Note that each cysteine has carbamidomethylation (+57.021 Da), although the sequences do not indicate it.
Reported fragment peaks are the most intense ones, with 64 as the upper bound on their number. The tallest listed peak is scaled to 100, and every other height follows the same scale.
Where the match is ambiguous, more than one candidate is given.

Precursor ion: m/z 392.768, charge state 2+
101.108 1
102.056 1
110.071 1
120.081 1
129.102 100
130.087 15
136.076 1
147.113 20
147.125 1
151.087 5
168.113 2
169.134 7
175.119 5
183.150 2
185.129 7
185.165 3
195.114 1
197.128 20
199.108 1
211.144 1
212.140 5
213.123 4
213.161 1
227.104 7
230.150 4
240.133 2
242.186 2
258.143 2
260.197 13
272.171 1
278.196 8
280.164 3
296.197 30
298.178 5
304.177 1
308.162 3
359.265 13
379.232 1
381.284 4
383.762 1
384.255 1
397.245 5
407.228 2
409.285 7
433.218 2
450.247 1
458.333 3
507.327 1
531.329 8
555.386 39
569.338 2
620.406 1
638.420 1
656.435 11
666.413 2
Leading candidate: KTPVVLK
Estimated probability: 99%
PTMs: none
Molecular formula: C37H69N9O9
Theoretical neutral mass: 783.5218 Da
Intensity explained: 73%
Cleavages seen: 6 of 6
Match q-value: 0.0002
Organism: Homo sapiens
Precursor neutral mass: 783.521 Da
Residues whose order the peaks leave open: none
Assigned peaks:
101.108,a1
129.102,y1-H2O
130.087,y1-NH3
147.113,y1
212.140,b2-H2O
213.123,b2-NH3
230.150,b2
242.186,y2-H2O
260.197,y2
278.196,y5++
280.164,int. TPV-H2O
296.197,int. PVV
298.178,int. TPV
359.265,y3
383.762,p-H2O++
384.255,p-NH3++
397.245,int. TPVV
458.333,y4
507.327,b5-H2O
555.386,y5
638.420,b6
656.435,y6

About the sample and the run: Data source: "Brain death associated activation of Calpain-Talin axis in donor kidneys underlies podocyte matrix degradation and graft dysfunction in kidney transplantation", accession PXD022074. The analysed material came from Homo sapiens. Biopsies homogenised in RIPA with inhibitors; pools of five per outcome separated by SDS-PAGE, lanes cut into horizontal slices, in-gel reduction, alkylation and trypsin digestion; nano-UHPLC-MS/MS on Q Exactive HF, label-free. Conditions of this sample: run type: fraction series; material: kidney cortex biopsy, pooled; fraction: gel slice 14. Digestion of the proteins employed trypsin. The spectra were recorded on Q Exactive HF.